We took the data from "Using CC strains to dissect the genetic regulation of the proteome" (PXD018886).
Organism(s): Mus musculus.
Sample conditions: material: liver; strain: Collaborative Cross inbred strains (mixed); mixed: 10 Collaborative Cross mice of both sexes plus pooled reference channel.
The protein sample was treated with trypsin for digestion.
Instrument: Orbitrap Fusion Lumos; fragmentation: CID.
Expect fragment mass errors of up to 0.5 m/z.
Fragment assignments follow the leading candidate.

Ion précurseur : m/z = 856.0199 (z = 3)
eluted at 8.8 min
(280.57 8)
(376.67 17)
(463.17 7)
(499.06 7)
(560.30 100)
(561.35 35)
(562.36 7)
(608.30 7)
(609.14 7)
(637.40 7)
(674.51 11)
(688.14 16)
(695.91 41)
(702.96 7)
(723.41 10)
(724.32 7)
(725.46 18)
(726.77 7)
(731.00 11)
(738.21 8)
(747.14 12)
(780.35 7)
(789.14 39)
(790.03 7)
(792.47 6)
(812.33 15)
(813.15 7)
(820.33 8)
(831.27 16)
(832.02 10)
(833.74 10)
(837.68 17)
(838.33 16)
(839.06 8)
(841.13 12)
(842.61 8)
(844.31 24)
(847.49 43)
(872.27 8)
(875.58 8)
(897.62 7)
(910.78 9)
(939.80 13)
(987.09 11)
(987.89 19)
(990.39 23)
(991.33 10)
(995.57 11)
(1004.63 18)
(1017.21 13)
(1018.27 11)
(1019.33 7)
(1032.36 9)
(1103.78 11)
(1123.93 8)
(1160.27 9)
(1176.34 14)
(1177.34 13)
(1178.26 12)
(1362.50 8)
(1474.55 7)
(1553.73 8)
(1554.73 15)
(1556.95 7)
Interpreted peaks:
y2 463.17
y3 560.30
y3^2 280.57
y4 688.14
y10^2 695.91
y11^2 789.14
y13^2 910.78
b6 747.14
b8 990.39
b9 1176.34
b11 1362.50
b14^2 875.58
b15^2 939.80
b10-18^2 608.30
b12-17 1474.55
y12-18^2 or b7-17 844.31
y3+i 561.35
b8+i 991.33
b9+i 1177.34
Sequences that fit:
* EDEDEENEWGEEEEEQPSK[TMT6plex], probability 90%
PTMs: a TMT 6/10/11-plex tag on K19 | Calculated monoisotopic mass: 2565.0354 Da | Precursor mass error: +1.0 ppm | Intensity explained: 44% | Bond coverage: 8 of 18 | Source protein: Spliceosome associated factor 3, U4/U6 recycling protein (Sart3, Q9JLI8) | Location: 626-644 | Stretches of unproven order: E1-E6, N7-E8, G10-E11, S18-K19